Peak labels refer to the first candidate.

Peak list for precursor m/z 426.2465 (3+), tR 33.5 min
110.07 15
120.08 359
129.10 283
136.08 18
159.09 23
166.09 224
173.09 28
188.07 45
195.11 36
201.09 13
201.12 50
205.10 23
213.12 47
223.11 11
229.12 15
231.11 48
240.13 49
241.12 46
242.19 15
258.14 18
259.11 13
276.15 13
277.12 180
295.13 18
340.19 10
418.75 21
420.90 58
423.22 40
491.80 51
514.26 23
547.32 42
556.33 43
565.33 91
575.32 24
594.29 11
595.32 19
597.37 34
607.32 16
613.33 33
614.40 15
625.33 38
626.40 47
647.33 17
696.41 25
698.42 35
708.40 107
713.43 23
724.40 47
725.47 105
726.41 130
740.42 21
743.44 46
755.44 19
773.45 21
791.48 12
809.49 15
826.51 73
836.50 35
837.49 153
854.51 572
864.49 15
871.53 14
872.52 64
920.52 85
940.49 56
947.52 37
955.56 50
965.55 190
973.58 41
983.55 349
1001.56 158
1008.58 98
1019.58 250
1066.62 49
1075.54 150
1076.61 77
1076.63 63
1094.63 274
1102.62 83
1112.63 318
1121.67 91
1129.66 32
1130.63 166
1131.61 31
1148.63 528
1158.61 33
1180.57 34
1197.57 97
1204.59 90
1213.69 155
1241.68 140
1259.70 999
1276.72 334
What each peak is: y1 +F (166.09), y2 +E (295.13), y3 +K (423.22), y6 +RVL (791.48), y7 +E (920.52), y8 +V (1019.58), y9 +E (1148.63), b2 +KE (258.14), b7 (854.51), b8^2+ +K (491.80), b9^2+ +E (556.33), y2-18 (277.12), b2-18 (240.13), b2-17 (241.12), b3-17 (340.19), b5-17 (625.33), b6-17 (724.40), b7-18 (836.50), b7-17 (837.49), b7-18^2+ (418.75), b9-17 (1094.63), b9-18^2+ (547.32), a7 (826.51), prec (1276.72), int. EVER (514.26), F immonium (120.08)
Leading candidate: KEVERVLKEF 99%
Molecular formula: C58H97N15O17 | Calculated monoisotopic mass: 1275.7187 Da | Mass error: -0.8 ppm | Explained intensity: 40% | Bond coverage: 7 of 9 | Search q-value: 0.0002 | From protein: Glutamine amidotransferase-like class 1 domain-containing protein 3, mitochondrial (GATD3, P0DPI2) | Residues: 157-166 | Taxon: Homo sapiens | Stretches of unproven order: R5-L7

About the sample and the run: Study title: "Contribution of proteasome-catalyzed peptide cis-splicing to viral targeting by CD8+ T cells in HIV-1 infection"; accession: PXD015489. Organism(s): Homo sapiens. Sample details: strain: C8166; material: T cell line cells; treatment: uninfected; extract: HLA class I-bound peptides (W6/32 immunoprecipitation). There was no protease digestion in this experiment. Tandem mass spectra were obtained on Orbitrap Fusion Lumos.